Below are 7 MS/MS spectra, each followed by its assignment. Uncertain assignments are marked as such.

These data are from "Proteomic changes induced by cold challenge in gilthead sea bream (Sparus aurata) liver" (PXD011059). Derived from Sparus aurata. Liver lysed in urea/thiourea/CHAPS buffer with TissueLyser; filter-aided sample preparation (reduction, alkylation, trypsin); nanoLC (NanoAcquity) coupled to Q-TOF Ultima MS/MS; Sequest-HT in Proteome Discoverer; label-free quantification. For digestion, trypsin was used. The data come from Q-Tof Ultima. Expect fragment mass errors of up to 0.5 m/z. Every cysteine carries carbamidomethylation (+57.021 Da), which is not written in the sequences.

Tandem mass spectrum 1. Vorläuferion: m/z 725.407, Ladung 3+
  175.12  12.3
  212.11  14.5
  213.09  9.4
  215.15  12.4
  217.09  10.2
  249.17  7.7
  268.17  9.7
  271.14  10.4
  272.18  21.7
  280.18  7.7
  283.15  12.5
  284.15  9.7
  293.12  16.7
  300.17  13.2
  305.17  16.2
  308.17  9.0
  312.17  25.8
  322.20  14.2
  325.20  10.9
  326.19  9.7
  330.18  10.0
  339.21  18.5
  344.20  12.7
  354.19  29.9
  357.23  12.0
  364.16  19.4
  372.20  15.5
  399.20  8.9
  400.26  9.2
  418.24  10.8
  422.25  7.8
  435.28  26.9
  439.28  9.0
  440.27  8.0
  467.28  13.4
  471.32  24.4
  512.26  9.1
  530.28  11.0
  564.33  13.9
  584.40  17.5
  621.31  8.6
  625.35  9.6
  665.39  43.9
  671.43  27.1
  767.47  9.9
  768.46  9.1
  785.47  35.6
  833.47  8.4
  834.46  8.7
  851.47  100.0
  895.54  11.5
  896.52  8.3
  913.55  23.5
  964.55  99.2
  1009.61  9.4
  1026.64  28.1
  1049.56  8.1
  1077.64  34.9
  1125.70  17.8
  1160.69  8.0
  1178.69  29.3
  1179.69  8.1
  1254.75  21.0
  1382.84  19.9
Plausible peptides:
1. DTLYEAVKEVLQNSLAKPR (99%)
Molecular formula: C96H160N26O31; Monoisotopic mass: 2173.1743 Da; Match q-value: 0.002
Interpreted peaks:
  175.12  12.3 = y1
  212.11  14.5 = ?
  213.09  9.4 = ?
  215.15  12.4 = ?
  217.09  10.2 = b2
  249.17  7.7 = ?
  268.17  9.7 = ?
  271.14  10.4 = ?
  272.18  21.7 = y2
  280.18  7.7 = ?
  283.15  12.5 = ?
  284.15  9.7 = ?
  293.12  16.7 = ?
  300.17  13.2 = ?
  305.17  16.2 = ?
  308.17  9.0 = ?
  312.17  25.8 = b3-H2O
  322.20  14.2 = ?
  325.20  10.9 = ?
  326.19  9.7 = ?
  330.18  10.0 = b3
  339.21  18.5 = ?
  344.20  12.7 = ?
  354.19  29.9 = ?
  357.23  12.0 = ?
  364.16  19.4 = ?
  372.20  15.5 = ?
  399.20  8.9 = ?
  400.26  9.2 = y3
  418.24  10.8 = ?
  422.25  7.8 = ?
  435.28  26.9 = ?
  439.28  9.0 = ?
  440.27  8.0 = ?
  467.28  13.4 = ?
  471.32  24.4 = y4
  512.26  9.1 = ?
  530.28  11.0 = ?
  564.33  13.9 = ?
  584.40  17.5 = y5
  621.31  8.6 = ?
  625.35  9.6 = ?
  665.39  43.9 = a6
  671.43  27.1 = y6
  767.47  9.9 = y7-H2O
  768.46  9.1 = ?
  785.47  35.6 = y7
  833.47  8.4 = ?
  834.46  8.7 = ?
  851.47  100.0 = ?
  895.54  11.5 = y8-H2O
  896.52  8.3 = ?
  913.55  23.5 = y8
  964.55  99.2 = ?
  1009.61  9.4 = y9-NH3
  1026.64  28.1 = y9
  1049.56  8.1 = b9
  1077.64  34.9 = ?
  1125.70  17.8 = y10
  1160.69  8.0 = ?
  1178.69  29.3 = ?
  1179.69  8.1 = ?
  1254.75  21.0 = y11
  1382.84  19.9 = y12

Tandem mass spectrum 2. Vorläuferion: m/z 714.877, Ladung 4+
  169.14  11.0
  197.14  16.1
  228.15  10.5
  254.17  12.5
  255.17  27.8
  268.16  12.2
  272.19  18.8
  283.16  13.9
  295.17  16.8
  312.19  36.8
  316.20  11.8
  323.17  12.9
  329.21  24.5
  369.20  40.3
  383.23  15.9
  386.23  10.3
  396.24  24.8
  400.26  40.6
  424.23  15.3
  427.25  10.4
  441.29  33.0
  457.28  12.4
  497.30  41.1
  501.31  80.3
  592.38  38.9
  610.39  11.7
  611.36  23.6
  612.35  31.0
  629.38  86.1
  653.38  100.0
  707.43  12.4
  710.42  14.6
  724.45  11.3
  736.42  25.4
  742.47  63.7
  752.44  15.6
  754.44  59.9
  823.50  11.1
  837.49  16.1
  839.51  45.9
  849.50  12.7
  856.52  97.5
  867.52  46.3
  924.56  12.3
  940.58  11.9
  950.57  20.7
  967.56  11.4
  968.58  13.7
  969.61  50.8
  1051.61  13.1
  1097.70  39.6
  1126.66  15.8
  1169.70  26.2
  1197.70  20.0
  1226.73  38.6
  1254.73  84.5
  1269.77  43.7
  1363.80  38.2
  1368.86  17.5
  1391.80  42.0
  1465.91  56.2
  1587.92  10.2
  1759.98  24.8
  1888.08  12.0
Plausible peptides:
1. GVQRPDTLTTGAGHPVGDKLNLQTAGPR (99%)
Molecular formula: C121H202N40O40; Monoisotopic mass: 2855.5002 Da; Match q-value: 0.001
Interpreted peaks:
  169.14  11.0 = ?
  197.14  16.1 = ?
  228.15  10.5 = ?
  254.17  12.5 = y2-H2O
  255.17  27.8 = y2-NH3
  268.16  12.2 = b3-NH3
  272.19  18.8 = y2
  283.16  13.9 = ?
  295.17  16.8 = ?
  312.19  36.8 = y3-NH3
  316.20  11.8 = ?
  323.17  12.9 = ?
  329.21  24.5 = y3
  369.20  40.3 = ?
  383.23  15.9 = y4-NH3
  386.23  10.3 = ?
  396.24  24.8 = ?
  400.26  40.6 = y4
  424.23  15.3 = b4-NH3
  427.25  10.4 = ?
  441.29  33.0 = b4
  457.28  12.4 = ?
  497.30  41.1 = b15 3+
  501.31  80.3 = y5
  592.38  38.9 = ?
  610.39  11.7 = ?
  611.36  23.6 = y6-H2O
  612.35  31.0 = y6-NH3
  629.38  86.1 = y6
  653.38  100.0 = b6
  707.43  12.4 = ?
  710.42  14.6 = parent-H2O 4+
  724.45  11.3 = y7-H2O or y14-H2O 2+
  736.42  25.4 = ?
  742.47  63.7 = y7
  752.44  15.6 = ?
  754.44  59.9 = b7
  823.50  11.1 = ?
  837.49  16.1 = ?
  839.51  45.9 = y8-NH3 or a8
  849.50  12.7 = b8-H2O
  856.52  97.5 = y8
  867.52  46.3 = b8
  924.56  12.3 = ?
  940.58  11.9 = a9
  950.57  20.7 = b9-H2O
  967.56  11.4 = ?
  968.58  13.7 = b9
  969.61  50.8 = y9
  1051.61  13.1 = b10-H2O
  1097.70  39.6 = y10
  1126.66  15.8 = b11
  1169.70  26.2 = a12 or b23-H2O 2+
  1197.70  20.0 = b12
  1226.73  38.6 = a13
  1254.73  84.5 = b13
  1269.77  43.7 = y12
  1363.80  38.2 = ?
  1368.86  17.5 = y13
  1391.80  42.0 = b14
  1465.91  56.2 = y14
  1587.92  10.2 = b16
  1759.98  24.8 = b18
  1888.08  12.0 = b19

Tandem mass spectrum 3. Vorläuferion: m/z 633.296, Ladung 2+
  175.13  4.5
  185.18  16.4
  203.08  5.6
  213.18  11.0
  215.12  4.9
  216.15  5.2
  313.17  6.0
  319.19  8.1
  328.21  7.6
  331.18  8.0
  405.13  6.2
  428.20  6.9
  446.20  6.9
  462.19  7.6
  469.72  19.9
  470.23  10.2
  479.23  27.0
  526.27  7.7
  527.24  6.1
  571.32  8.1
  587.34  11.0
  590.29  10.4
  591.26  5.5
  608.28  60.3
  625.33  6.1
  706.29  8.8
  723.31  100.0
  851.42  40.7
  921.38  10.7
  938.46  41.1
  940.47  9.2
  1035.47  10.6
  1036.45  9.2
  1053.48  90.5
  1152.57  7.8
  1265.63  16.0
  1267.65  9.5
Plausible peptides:
1. LVDSKDECSGR (99%)
Molecular formula: C49H84N16O21S; Monoisotopic mass: 1264.5718 Da; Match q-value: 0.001
Interpreted peaks:
  175.13  4.5 = y1
  185.18  16.4 = a2
  203.08  5.6 = ?
  213.18  11.0 = b2
  215.12  4.9 = y2-NH3
  216.15  5.2 = ?
  313.17  6.0 = ?
  319.19  8.1 = y3
  328.21  7.6 = b3
  331.18  8.0 = ?
  405.13  6.2 = ?
  428.20  6.9 = ?
  446.20  6.9 = ?
  462.19  7.6 = y4-NH3
  469.72  19.9 = y8 2+
  470.23  10.2 = ?
  479.23  27.0 = y4
  526.27  7.7 = b5-NH3
  527.24  6.1 = ?
  571.32  8.1 = ?
  587.34  11.0 = ?
  590.29  10.4 = y5-H2O
  591.26  5.5 = ?
  608.28  60.3 = y5
  625.33  6.1 = ?
  706.29  8.8 = y6-NH3
  723.31  100.0 = y6
  851.42  40.7 = y7
  921.38  10.7 = y8-NH3
  938.46  41.1 = y8
  940.47  9.2 = ?
  1035.47  10.6 = y9-H2O
  1036.45  9.2 = ?
  1053.48  90.5 = y9
  1152.57  7.8 = y10
  1265.63  16.0 = ?
  1267.65  9.5 = ?

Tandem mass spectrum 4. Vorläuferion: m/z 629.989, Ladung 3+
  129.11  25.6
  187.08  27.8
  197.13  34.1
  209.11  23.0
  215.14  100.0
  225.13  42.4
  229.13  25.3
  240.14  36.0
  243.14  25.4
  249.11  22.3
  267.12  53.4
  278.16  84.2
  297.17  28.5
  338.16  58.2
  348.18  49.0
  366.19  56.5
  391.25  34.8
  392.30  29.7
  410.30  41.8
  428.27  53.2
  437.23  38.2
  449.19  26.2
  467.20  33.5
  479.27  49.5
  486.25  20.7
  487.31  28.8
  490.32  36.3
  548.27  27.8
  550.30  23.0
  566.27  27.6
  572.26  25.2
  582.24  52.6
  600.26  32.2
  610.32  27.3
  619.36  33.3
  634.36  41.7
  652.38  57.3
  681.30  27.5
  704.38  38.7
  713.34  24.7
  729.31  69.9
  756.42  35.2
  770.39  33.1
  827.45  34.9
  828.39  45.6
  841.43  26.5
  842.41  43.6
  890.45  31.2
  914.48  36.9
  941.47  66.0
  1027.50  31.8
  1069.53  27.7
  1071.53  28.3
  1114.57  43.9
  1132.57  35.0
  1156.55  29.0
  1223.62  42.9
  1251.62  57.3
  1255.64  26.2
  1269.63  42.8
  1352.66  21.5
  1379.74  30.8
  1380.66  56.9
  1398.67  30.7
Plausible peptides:
1. ELGEKLFDEAHEVIMK (99%)
Molecular formula: C84H134N20O27S; Monoisotopic mass: 1886.9448 Da; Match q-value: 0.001
Interpreted peaks:
  129.11  25.6 = y1-H2O
  187.08  27.8 = ?
  197.13  34.1 = ?
  209.11  23.0 = ?
  215.14  100.0 = a2
  225.13  42.4 = b2-H2O
  229.13  25.3 = ?
  240.14  36.0 = ?
  243.14  25.4 = b2
  249.11  22.3 = ?
  267.12  53.4 = ?
  278.16  84.2 = y2
  297.17  28.5 = ?
  338.16  58.2 = ?
  348.18  49.0 = ?
  366.19  56.5 = ?
  391.25  34.8 = y3
  392.30  29.7 = ?
  410.30  41.8 = ?
  428.27  53.2 = ?
  437.23  38.2 = ?
  449.19  26.2 = ?
  467.20  33.5 = b8 2+ or b12 3+
  479.27  49.5 = ?
  486.25  20.7 = ?
  487.31  28.8 = y12 3+
  490.32  36.3 = y4
  548.27  27.8 = ?
  550.30  23.0 = ?
  566.27  27.6 = ?
  572.26  25.2 = ?
  582.24  52.6 = ?
  600.26  32.2 = ?
  610.32  27.3 = ?
  619.36  33.3 = y5
  634.36  41.7 = ?
  652.38  57.3 = b6-H2O
  681.30  27.5 = ?
  704.38  38.7 = ?
  713.34  24.7 = ?
  729.31  69.9 = ?
  756.42  35.2 = y6
  770.39  33.1 = ?
  827.45  34.9 = y7
  828.39  45.6 = ?
  841.43  26.5 = ?
  842.41  43.6 = ?
  890.45  31.2 = ?
  914.48  36.9 = ?
  941.47  66.0 = ?
  1027.50  31.8 = ?
  1069.53  27.7 = ?
  1071.53  28.3 = y9
  1114.57  43.9 = ?
  1132.57  35.0 = b10
  1156.55  29.0 = ?
  1223.62  42.9 = ?
  1251.62  57.3 = ?
  1255.64  26.2 = ?
  1269.63  42.8 = b11
  1352.66  21.5 = ?
  1379.74  30.8 = ?
  1380.66  56.9 = ?
  1398.67  30.7 = b12

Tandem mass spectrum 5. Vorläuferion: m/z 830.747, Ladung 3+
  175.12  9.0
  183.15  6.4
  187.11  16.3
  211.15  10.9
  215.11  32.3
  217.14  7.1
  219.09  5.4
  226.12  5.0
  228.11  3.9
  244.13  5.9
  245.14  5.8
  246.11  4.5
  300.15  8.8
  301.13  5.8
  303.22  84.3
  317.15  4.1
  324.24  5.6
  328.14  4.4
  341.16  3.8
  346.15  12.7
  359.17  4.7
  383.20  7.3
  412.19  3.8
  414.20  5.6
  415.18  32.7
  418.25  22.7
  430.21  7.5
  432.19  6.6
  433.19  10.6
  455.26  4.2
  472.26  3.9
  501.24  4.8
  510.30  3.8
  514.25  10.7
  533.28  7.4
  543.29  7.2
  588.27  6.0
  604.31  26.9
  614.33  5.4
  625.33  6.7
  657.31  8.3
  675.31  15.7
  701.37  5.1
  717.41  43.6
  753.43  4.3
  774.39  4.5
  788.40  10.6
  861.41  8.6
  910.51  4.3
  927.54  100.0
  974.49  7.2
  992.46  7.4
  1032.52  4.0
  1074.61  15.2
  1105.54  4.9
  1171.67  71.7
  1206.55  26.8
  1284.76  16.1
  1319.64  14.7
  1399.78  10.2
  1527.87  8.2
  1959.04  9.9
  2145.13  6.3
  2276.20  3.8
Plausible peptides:
1. DVMSVSSAADKDLPFPIIADDKR (99%)
Molecular formula: C108H176N28O37S; Monoisotopic mass: 2489.2472 Da; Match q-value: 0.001
Interpreted peaks:
  175.12  9.0 = y1
  183.15  6.4 = ?
  187.11  16.3 = a2
  211.15  10.9 = ?
  215.11  32.3 = b2
  217.14  7.1 = b4 2+
  219.09  5.4 = ?
  226.12  5.0 = ?
  228.11  3.9 = ?
  244.13  5.9 = ?
  245.14  5.8 = ?
  246.11  4.5 = ?
  300.15  8.8 = ?
  301.13  5.8 = ?
  303.22  84.3 = y2
  317.15  4.1 = ?
  324.24  5.6 = ?
  328.14  4.4 = b3-H2O
  341.16  3.8 = ?
  346.15  12.7 = b3
  359.17  4.7 = y6 2+
  383.20  7.3 = ?
  412.19  3.8 = ?
  414.20  5.6 = ?
  415.18  32.7 = b4-H2O
  418.25  22.7 = y3
  430.21  7.5 = ?
  432.19  6.6 = ?
  433.19  10.6 = b4
  455.26  4.2 = ?
  472.26  3.9 = ?
  501.24  4.8 = ?
  510.30  3.8 = y13 3+
  514.25  10.7 = b5-H2O
  533.28  7.4 = y4
  543.29  7.2 = ?
  588.27  6.0 = ?
  604.31  26.9 = y5
  614.33  5.4 = ?
  625.33  6.7 = ?
  657.31  8.3 = ?
  675.31  15.7 = ?
  701.37  5.1 = ?
  717.41  43.6 = y6
  753.43  4.3 = ?
  774.39  4.5 = ?
  788.40  10.6 = ?
  861.41  8.6 = ?
  910.51  4.3 = y8-NH3
  927.54  100.0 = y8
  974.49  7.2 = ?
  992.46  7.4 = ?
  1032.52  4.0 = ?
  1074.61  15.2 = y9
  1105.54  4.9 = ?
  1171.67  71.7 = y10
  1206.55  26.8 = b12
  1284.76  16.1 = y11
  1319.64  14.7 = b13
  1399.78  10.2 = y12
  1527.87  8.2 = y13
  1959.04  9.9 = y18
  2145.13  6.3 = y20
  2276.20  3.8 = y21

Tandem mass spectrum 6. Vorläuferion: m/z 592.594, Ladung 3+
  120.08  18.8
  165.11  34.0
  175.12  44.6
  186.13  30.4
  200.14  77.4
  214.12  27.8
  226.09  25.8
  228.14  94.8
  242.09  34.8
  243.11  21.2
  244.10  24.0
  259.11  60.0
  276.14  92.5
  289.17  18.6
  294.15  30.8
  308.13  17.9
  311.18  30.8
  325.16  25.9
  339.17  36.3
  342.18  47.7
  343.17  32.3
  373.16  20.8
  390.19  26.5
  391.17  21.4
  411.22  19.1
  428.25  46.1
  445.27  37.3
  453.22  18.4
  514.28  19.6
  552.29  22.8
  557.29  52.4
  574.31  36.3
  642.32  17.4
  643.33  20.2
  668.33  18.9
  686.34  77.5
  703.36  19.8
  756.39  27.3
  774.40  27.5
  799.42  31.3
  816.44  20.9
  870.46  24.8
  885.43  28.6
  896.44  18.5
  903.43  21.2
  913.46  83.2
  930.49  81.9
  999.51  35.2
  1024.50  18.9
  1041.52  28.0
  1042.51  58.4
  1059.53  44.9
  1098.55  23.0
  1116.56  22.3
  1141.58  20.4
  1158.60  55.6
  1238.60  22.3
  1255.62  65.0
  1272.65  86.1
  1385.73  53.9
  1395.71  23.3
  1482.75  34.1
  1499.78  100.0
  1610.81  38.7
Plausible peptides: unidentified

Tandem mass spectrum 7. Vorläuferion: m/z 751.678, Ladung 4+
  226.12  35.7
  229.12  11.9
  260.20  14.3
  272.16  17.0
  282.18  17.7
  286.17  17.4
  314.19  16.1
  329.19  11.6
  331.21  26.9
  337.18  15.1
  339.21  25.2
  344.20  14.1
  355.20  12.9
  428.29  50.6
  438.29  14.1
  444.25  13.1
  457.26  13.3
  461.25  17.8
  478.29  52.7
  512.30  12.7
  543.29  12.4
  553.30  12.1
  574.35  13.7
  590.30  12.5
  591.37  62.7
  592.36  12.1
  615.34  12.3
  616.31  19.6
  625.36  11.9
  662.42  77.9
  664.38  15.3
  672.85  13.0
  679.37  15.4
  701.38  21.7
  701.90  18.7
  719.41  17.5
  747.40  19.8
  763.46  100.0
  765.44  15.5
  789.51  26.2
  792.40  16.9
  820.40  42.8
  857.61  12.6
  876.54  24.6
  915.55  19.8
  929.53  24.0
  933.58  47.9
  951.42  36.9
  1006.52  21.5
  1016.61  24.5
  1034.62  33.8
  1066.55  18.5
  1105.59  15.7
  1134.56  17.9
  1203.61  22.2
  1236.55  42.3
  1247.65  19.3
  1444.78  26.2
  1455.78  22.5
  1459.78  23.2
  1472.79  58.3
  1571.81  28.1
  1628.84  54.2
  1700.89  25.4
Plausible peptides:
1. VEPQLVDGHLSHFLGAVGITGLTALFGVR (90%)
Molecular formula: C138H219N37O38; Monoisotopic mass: 3002.6342 Da; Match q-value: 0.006
Interpreted peaks:
  226.12  35.7 = ?
  229.12  11.9 = b2
  260.20  14.3 = ?
  272.16  17.0 = ?
  282.18  17.7 = ?
  286.17  17.4 = ?
  314.19  16.1 = y3-NH3
  329.19  11.6 = ?
  331.21  26.9 = y3
  337.18  15.1 = ?
  339.21  25.2 = ?
  344.20  14.1 = ?
  355.20  12.9 = ?
  428.29  50.6 = ?
  438.29  14.1 = ?
  444.25  13.1 = ?
  457.26  13.3 = ?
  461.25  17.8 = y4-NH3
  478.29  52.7 = y4
  512.30  12.7 = ?
  543.29  12.4 = ?
  553.30  12.1 = ?
  574.35  13.7 = y5-NH3 or y11 2+
  590.30  12.5 = ?
  591.37  62.7 = y5
  592.36  12.1 = y5 isotope
  615.34  12.3 = ?
  616.31  19.6 = ?
  625.36  11.9 = ?
  662.42  77.9 = y6
  664.38  15.3 = ?
  672.85  13.0 = ?
  679.37  15.4 = ?
  701.38  21.7 = ?
  701.90  18.7 = ?
  719.41  17.5 = ?
  747.40  19.8 = parent-H2O 4+
  763.46  100.0 = y7
  765.44  15.5 = ?
  789.51  26.2 = ?
  792.40  16.9 = ?
  820.40  42.8 = b8-H2O
  857.61  12.6 = ?
  876.54  24.6 = y8
  915.55  19.8 = ?
  929.53  24.0 = ?
  933.58  47.9 = y9
  951.42  36.9 = ?
  1006.52  21.5 = ?
  1016.61  24.5 = y10-H2O
  1034.62  33.8 = y10
  1066.55  18.5 = ?
  1105.59  15.7 = ?
  1134.56  17.9 = ?
  1203.61  22.2 = ?
  1236.55  42.3 = ?
  1247.65  19.3 = ?
  1444.78  26.2 = ?
  1455.78  22.5 = ?
  1459.78  23.2 = b13
  1472.79  58.3 = ?
  1571.81  28.1 = ?
  1628.84  54.2 = ?
  1700.89  25.4 = b16